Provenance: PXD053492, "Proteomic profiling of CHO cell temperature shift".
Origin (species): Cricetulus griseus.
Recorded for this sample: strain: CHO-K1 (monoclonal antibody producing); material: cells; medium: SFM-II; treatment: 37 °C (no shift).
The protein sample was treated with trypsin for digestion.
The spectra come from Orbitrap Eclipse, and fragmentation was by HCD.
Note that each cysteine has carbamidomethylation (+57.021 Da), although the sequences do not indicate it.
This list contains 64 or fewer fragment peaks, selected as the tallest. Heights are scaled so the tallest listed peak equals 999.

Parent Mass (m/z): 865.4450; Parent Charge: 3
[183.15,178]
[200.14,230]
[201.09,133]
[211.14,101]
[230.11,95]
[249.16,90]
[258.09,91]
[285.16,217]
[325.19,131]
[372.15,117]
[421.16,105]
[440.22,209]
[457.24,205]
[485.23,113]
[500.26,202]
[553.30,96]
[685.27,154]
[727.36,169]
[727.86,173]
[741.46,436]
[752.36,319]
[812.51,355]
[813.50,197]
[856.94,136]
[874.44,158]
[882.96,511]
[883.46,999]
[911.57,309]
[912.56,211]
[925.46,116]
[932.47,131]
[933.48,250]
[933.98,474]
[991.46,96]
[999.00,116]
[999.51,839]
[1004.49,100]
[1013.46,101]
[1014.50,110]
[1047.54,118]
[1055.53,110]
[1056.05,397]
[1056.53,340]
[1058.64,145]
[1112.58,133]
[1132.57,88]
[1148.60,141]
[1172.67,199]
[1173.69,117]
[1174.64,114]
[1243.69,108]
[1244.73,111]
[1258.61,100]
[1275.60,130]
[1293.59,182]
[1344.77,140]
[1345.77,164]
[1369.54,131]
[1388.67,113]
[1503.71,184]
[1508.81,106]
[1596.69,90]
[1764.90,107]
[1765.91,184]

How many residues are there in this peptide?
Its length is 23 residues.

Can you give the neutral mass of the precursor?
The expression (m/z − 1.00728) × 3 evaluates to 2593.313 Da.

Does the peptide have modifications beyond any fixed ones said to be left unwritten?
Nope.

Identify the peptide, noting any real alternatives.
AENGLLMTPCYTANFVAPEVLKR 90%

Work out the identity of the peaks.
ion	m/z
y3-17^2	200.14
b2	201.09
internal NGL	285.16
b4	372.15
internal PCY	421.16
a5	457.24
b5	485.23
y6	741.46
y7	812.51
y15-17^2	874.44
y15^2	882.96
y15^2 isotope	883.46
y8	911.57
y16^2	933.48
y16^2 isotope	933.98
y17^2	999.00
y18^2	1055.53
y9	1058.64
y10	1172.67
y11	1243.69
y12	1344.77
y12 isotope	1345.77
y15	1764.90
y15 isotope	1765.91

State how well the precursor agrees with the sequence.
Calc. m/z 865.4417, error +3.8 ppm.

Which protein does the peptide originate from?
non-specific serine/threonine protein kinase (H671_xg19889, A0A061I1H8), residues 566 to 588 (not unique: other genes encoding it, 6).

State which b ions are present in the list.
b2, b4 and b5.